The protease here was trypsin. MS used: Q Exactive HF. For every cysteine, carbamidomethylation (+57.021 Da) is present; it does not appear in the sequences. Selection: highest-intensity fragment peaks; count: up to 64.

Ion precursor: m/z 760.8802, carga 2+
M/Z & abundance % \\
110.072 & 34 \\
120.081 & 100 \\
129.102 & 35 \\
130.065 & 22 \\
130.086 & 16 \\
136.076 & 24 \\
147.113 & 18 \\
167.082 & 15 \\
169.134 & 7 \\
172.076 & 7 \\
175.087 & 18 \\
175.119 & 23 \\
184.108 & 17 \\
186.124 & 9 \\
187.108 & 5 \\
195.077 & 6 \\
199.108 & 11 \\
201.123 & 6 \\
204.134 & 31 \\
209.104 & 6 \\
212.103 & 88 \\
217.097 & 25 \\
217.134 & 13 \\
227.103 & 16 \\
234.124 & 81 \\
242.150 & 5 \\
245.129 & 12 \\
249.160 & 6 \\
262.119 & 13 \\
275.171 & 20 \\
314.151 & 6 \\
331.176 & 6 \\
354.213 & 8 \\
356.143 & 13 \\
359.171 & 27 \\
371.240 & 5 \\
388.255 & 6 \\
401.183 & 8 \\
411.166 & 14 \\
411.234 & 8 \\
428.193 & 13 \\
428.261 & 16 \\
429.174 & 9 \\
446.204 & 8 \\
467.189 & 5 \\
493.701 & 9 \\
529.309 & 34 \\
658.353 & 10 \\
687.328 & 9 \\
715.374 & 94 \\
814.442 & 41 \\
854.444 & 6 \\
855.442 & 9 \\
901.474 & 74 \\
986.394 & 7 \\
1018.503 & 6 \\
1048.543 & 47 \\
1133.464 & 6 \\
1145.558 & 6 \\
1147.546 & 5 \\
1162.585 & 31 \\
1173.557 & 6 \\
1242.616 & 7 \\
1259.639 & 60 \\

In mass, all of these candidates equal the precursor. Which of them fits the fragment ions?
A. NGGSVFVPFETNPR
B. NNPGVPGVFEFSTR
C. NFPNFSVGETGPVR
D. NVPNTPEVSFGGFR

Option: C; peptide: NFPNFSVGETGPVR. The b and y ion matches total 1 for A, 1 for B, 13 for C and 1 for D.

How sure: 0.99
What each peak is: 120.081 is F immonium, 175.119 is y1, 184.108 is PN-CO internal, 187.108 is SV internal, 212.103 is PN internal, 217.134 is FP-CO internal, 234.124 is a2, 245.129 is FP internal, 262.119 is b2, 331.176 is a3, 354.213 is y3-NH3, 359.171 is b3, 371.240 is y3, 411.234 is y4-NH3, 428.261 is y4, 446.204 is PNFS internal, 529.309 is y5, 658.353 is y6, 715.374 is y7, 814.442 is y8, 901.474 is y9, 1048.543 is y10, 1145.558 is y11-NH3, 1162.585 is y11, 1242.616 is y12-NH3, 1259.639 is y12